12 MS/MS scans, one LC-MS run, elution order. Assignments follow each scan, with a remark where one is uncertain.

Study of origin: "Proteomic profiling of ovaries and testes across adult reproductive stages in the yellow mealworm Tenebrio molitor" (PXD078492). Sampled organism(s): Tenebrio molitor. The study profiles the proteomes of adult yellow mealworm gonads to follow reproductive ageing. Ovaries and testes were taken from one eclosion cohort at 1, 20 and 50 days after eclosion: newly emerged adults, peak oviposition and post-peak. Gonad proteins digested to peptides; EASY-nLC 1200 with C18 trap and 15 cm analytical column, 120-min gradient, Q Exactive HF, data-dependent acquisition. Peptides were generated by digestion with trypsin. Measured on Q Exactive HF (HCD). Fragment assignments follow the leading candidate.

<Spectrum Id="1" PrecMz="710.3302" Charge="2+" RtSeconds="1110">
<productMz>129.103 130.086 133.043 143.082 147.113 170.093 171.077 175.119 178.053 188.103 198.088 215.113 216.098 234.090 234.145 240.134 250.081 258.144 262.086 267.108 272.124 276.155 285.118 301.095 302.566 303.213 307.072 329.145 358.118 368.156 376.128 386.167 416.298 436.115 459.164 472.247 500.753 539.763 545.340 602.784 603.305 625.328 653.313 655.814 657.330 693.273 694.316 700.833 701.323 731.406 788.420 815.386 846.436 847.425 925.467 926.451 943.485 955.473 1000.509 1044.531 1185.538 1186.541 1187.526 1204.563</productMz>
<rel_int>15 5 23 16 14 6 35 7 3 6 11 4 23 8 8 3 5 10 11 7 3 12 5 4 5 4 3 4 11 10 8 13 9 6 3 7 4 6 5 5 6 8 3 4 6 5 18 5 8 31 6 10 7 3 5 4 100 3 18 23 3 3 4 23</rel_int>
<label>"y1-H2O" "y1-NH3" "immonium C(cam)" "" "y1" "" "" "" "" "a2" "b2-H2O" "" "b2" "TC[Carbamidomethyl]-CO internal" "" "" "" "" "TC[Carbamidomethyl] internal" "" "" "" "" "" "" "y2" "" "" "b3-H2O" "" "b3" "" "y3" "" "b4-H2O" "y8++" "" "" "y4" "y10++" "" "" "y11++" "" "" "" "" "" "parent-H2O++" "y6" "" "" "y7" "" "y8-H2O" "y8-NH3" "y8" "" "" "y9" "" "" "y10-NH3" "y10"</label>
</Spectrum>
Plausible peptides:
- [Carbamidomethyl]-GTC[Carbamidomethyl]TPDGEELRK: very likely, 85%
Molecular formula: C56H94N18O23S | Monoisotopic mass: 1418.6460 Da | Neutral mass: 1418.646 Da | Residues the ladder does not order: G7-E8

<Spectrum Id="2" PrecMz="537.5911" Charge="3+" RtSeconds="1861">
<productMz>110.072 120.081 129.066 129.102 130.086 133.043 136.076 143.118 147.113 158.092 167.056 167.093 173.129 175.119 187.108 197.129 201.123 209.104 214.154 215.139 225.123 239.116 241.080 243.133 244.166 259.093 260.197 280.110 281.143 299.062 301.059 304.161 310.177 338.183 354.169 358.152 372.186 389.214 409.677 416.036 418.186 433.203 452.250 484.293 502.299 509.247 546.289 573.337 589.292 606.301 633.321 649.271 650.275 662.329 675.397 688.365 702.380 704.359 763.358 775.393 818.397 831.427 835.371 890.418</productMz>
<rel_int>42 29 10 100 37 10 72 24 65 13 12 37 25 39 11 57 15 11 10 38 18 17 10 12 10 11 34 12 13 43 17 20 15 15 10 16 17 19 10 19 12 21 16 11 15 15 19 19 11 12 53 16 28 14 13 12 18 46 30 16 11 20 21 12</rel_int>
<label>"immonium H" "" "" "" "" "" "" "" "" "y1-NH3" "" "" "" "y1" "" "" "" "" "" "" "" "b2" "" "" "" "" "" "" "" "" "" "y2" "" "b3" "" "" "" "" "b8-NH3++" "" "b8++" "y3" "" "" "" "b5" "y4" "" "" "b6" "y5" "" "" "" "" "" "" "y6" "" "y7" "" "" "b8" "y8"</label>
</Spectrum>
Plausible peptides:
- THVNGPNDAASLEER at M+1: near certain, 99%
Molecular formula: C65H104N22O26 | Monoisotopic mass: 1608.7492 Da | Neutral mass: 1609.751 Da (M+1 peak) | Residues the ladder does not order: T1-H2, N4-G5

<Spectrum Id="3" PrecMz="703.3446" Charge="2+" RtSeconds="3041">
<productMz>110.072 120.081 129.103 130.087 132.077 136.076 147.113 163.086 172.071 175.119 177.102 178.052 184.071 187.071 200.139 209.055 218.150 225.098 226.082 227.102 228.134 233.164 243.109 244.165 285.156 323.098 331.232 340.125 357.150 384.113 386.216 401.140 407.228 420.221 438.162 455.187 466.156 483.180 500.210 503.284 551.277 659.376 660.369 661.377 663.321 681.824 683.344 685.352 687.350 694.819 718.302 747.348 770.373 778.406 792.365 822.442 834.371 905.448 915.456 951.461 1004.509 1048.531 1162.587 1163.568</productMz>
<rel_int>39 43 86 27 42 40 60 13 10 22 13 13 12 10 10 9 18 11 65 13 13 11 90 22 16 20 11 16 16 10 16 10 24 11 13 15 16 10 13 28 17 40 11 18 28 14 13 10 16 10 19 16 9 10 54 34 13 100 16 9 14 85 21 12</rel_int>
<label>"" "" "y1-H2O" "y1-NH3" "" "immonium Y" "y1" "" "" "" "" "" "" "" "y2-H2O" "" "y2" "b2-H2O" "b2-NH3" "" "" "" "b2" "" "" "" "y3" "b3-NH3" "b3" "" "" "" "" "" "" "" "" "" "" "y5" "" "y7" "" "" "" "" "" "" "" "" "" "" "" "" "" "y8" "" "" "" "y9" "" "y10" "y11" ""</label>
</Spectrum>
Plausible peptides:
- NQNPEYGVGDIAK at M+1: near certain, 99%
Molecular formula: C60H93N17O22 | Monoisotopic mass: 1403.6681 Da | Neutral mass: 1404.675 Da (M+1 peak) | Residues the ladder does not order: N1-Q2, G7-V8, G9-D10

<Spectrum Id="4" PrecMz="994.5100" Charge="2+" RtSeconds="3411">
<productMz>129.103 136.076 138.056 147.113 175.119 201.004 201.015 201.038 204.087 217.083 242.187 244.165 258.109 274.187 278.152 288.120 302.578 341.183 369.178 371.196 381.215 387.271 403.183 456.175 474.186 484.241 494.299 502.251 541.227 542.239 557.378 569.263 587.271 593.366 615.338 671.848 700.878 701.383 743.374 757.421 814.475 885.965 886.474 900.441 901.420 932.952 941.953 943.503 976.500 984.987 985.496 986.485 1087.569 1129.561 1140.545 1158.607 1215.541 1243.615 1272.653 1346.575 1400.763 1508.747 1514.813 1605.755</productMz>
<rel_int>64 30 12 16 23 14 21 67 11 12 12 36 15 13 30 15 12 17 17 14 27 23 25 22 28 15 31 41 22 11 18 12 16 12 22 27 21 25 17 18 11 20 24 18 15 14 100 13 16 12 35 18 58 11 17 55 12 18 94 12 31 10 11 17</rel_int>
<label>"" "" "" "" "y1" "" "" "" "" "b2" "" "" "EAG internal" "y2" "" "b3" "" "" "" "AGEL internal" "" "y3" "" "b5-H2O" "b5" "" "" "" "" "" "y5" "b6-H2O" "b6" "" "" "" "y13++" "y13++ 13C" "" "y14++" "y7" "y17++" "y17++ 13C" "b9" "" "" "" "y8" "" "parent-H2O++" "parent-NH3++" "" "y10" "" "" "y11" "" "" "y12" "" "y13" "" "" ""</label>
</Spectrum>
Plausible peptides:
- SEAGELKNAGSEQEAVIVR at M+1: near certain, 99%
Molecular formula: C82H139N25O32 | Monoisotopic mass: 1986.0018 Da | Neutral mass: 1987.005 Da (M+1 peak) | Residues the ladder does not order: S1-E2, G4-E5, G10-S11, Q13-E14, A15-V16

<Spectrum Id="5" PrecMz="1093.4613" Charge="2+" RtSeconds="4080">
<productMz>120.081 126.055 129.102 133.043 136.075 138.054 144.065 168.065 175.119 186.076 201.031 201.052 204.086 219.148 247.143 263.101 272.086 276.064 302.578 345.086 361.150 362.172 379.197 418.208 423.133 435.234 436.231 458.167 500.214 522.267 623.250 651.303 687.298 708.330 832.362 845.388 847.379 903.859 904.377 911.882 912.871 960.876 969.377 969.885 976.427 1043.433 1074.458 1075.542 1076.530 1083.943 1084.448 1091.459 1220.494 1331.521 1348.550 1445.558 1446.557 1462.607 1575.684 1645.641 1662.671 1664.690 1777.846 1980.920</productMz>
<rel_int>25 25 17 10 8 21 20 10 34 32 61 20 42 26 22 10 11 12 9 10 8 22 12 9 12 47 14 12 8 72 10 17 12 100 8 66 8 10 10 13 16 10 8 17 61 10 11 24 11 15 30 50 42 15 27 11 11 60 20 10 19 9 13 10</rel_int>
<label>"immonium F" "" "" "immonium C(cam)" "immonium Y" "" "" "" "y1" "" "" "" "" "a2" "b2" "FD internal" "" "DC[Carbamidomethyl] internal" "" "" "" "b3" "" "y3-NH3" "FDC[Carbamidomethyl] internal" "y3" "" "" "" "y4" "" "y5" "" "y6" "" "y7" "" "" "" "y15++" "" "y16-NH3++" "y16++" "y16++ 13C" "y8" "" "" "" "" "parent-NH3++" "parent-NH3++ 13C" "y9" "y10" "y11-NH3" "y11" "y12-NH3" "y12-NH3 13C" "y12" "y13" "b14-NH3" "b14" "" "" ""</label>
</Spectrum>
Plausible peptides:
- VFDC[Carbamidomethyl]SLNQEDMHGESPYR at M+2: near certain, 99%
Molecular formula: C91H134N26O33S2 | Monoisotopic mass: 2182.9048 Da | Neutral mass: 2184.908 Da (M+2 peak) | Residues the ladder does not order: V1-F2, C4-S5, P16-Y17

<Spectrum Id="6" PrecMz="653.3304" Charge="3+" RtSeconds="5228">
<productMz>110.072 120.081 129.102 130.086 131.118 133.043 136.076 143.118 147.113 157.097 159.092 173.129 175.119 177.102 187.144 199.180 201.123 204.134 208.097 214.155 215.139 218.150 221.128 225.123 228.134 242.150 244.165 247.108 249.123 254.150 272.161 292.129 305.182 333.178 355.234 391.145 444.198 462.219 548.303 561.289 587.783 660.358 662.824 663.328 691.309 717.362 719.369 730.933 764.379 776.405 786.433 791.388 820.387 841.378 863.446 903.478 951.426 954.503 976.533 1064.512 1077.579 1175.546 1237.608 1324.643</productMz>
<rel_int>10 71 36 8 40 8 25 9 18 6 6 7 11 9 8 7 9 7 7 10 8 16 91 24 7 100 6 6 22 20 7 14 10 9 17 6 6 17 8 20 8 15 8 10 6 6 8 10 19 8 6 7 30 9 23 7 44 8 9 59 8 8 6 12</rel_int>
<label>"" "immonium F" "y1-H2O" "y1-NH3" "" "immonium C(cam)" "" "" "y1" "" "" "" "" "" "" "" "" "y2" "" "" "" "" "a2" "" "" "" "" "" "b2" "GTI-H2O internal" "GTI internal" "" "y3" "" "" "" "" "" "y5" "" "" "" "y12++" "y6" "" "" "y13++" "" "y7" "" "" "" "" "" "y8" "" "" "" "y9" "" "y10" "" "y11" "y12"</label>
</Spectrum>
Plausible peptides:
- TFGTILSC[Carbamidomethyl]TIVTDKDTGK at M+1: very likely, 90%
Molecular formula: C84H141N21O30S | Monoisotopic mass: 1955.9874 Da | Neutral mass: 1956.969 Da (M+1 peak) | Residues the ladder does not order: T1-F2, G3-I5, K14-D15

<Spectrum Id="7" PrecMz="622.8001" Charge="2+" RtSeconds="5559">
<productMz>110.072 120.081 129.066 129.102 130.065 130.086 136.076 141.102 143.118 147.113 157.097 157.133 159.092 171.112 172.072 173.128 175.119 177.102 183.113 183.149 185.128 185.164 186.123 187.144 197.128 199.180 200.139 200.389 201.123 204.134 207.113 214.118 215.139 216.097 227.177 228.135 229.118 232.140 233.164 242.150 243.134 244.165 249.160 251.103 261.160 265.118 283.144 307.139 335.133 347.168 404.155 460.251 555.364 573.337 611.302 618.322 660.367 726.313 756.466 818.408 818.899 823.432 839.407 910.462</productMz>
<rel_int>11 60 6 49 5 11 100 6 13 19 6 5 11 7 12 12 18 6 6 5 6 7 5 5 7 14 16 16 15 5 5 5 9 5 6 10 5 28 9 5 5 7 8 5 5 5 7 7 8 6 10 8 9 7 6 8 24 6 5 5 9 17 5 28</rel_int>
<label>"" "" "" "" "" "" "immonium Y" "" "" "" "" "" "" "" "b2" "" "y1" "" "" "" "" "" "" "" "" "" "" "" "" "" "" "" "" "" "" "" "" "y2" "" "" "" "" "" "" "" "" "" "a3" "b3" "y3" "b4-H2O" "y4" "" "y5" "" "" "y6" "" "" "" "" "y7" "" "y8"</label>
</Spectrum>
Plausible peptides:
- [Carbamyl]-GAYSYSIIDGR: likely, 80%
Neutral mass: 1243.586 Da

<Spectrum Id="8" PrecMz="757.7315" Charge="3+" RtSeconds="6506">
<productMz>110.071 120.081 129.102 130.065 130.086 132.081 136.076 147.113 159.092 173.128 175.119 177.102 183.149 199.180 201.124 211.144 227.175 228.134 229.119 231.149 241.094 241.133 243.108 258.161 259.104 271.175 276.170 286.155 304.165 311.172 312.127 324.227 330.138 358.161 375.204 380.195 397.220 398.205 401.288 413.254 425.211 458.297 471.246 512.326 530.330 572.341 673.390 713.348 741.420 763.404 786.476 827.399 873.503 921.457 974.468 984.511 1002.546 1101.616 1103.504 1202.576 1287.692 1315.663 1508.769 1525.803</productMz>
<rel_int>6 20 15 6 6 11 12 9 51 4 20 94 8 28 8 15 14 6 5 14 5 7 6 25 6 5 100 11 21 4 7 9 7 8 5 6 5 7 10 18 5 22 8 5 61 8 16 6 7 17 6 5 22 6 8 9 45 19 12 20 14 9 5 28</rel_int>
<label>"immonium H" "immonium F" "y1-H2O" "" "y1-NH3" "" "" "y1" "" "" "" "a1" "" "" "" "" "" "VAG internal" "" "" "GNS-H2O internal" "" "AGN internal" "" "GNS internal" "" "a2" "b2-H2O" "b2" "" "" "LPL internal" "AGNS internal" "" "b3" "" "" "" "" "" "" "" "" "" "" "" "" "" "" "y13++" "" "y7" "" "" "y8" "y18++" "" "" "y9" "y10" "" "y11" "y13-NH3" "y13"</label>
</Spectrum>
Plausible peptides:
- [Carbamidomethyl]-FVAGNSLPLIVEFNHETAQK: likely, 65%
Neutral mass: 2270.173 Da

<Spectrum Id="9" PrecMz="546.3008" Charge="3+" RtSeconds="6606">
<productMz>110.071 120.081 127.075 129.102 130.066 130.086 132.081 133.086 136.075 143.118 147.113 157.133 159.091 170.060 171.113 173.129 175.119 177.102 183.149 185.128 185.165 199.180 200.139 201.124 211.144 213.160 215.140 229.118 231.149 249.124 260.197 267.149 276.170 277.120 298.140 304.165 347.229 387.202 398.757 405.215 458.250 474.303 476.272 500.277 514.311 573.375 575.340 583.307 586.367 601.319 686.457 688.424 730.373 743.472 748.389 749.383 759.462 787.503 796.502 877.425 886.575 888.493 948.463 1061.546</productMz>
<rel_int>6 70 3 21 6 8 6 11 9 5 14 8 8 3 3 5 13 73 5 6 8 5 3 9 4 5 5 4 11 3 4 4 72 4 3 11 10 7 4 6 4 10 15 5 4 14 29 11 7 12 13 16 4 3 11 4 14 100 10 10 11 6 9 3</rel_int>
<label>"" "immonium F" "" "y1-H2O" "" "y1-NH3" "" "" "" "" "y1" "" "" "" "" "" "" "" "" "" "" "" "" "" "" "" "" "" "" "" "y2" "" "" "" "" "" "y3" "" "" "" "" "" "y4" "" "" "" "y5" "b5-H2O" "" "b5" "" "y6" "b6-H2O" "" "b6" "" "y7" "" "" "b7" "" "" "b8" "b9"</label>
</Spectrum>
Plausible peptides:
- KLEETFEALVESIK at M+1: near certain, 99%
Molecular formula: C74H122N16O25 | Monoisotopic mass: 1634.8767 Da | Neutral mass: 1635.881 Da (M+1 peak) | Residues the ladder does not order: K1-T5

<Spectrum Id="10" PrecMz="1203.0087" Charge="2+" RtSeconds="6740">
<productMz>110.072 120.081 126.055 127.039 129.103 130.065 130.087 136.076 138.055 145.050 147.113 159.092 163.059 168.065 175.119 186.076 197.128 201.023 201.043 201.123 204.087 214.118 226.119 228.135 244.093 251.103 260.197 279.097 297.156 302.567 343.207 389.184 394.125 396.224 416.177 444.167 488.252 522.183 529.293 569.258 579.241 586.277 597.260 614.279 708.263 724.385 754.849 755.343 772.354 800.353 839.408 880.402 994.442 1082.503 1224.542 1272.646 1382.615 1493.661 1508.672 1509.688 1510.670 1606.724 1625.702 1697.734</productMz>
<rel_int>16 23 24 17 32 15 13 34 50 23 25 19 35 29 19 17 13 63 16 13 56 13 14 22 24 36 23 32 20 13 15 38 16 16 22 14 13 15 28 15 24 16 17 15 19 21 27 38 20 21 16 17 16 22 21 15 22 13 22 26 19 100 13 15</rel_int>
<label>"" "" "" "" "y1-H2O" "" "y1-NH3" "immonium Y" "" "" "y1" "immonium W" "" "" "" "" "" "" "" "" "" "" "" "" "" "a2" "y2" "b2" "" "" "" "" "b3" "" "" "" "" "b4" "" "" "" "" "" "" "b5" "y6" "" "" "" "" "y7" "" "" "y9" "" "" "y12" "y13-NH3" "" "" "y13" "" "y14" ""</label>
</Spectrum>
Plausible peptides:
- DYDQWADQGNEGWDYN[Deamidated]SVLK at M+1: likely, 65%
Neutral mass: 2404.003 Da (M+1 peak)

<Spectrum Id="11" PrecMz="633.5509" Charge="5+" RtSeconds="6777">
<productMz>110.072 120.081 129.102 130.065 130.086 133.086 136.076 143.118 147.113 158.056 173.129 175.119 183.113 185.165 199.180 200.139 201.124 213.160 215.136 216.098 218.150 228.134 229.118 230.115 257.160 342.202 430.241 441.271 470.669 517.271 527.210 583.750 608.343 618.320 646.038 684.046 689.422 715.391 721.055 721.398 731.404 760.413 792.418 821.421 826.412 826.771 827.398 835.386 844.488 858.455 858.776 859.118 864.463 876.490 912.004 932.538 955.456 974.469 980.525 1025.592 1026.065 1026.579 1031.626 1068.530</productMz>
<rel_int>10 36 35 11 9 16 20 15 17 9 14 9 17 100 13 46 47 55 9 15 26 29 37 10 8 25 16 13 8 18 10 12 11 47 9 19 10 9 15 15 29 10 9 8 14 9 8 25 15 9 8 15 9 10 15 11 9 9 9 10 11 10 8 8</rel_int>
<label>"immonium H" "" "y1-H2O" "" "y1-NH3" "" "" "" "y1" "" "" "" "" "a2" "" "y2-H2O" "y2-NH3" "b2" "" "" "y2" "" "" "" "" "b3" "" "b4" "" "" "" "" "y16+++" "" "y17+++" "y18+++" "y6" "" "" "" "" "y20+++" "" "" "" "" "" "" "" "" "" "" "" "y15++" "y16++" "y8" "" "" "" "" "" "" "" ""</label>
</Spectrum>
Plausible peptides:
- IVEVLNTNTQNLANHVQEIVDKLKTEAK at M+2: very likely, 85%
Molecular formula: C137H233N39O46 | Monoisotopic mass: 3160.7092 Da | Neutral mass: 3162.718 Da (M+2 peak) | Residues the ladder does not order: I1-V2, L5-N8, T9-Q10, N14-V20, D21-K22, L23-E26

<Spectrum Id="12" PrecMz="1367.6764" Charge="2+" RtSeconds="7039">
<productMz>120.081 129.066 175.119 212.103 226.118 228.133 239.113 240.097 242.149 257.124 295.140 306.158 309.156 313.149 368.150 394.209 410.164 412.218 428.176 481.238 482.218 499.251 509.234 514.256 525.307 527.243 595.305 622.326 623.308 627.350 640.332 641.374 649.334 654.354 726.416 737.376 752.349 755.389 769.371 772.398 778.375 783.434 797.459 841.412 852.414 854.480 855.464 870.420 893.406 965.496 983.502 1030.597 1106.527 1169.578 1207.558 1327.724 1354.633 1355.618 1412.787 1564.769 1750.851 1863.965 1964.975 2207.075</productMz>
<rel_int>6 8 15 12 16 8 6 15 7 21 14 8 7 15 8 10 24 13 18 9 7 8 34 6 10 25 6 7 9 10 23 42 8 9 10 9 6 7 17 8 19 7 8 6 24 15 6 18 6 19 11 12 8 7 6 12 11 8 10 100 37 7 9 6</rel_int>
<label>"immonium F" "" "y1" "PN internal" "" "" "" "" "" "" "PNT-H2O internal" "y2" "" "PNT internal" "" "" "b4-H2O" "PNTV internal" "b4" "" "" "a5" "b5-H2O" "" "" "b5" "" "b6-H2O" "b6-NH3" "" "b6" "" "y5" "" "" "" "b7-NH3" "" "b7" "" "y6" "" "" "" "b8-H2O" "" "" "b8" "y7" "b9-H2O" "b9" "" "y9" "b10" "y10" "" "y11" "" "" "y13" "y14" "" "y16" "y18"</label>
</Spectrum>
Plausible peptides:
- DPNTVIETLWPIFTNVDELTEMR at M+1: near certain, 99%
Molecular formula: C122H189N29O40S | Monoisotopic mass: 2732.3367 Da | Neutral mass: 2733.338 Da (M+1 peak) | Residues the ladder does not order: D1-T4, P11-I12, N15-V16, L19-E21